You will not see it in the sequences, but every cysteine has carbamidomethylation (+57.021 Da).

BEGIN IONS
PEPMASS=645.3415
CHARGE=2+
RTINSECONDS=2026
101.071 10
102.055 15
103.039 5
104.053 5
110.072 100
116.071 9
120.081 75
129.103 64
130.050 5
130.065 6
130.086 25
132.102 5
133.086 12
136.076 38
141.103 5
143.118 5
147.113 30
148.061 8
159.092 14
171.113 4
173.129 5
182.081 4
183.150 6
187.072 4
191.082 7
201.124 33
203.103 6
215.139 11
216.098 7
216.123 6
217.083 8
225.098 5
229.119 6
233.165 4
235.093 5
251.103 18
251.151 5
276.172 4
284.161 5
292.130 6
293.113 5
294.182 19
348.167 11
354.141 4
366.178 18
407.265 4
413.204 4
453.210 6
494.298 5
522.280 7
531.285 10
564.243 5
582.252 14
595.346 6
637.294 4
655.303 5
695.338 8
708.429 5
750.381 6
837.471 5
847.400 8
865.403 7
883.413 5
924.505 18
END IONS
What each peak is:
imm. E	102.055
imm. H	110.072
imm. F	120.081
y1-H2O	129.103
y1-NH3	130.086
y1	147.113
a2	201.124
int. IT	215.139
int. SE	217.083
int. HS	225.098
b2	229.119
int. LH	251.151
y2-H2O	276.172
y2	294.182
int. HSE	354.141
b3	366.178
y3	407.265
b4	453.210
y4	494.298
y9-H2O++	522.280
y9++	531.285
b5-H2O	564.243
b5	582.252
y5	595.346
b6	695.338
y6	708.429
y7	837.471
b8-H2O	865.403
b8	883.413
y8	924.505
Peptide call: DLHSEITSLFK (99%)
Modified residues: none | Calculated monoisotopic mass: 1288.6663 Da | Bond coverage: 9 of 10 | From protein: Mucin-13 (MUC13, Q9H3R2) | Residues: 240-250 | Precursor neutral mass: 1288.668 Da

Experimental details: Sample from Homo sapiens. The data were collected using HCD fragmentation.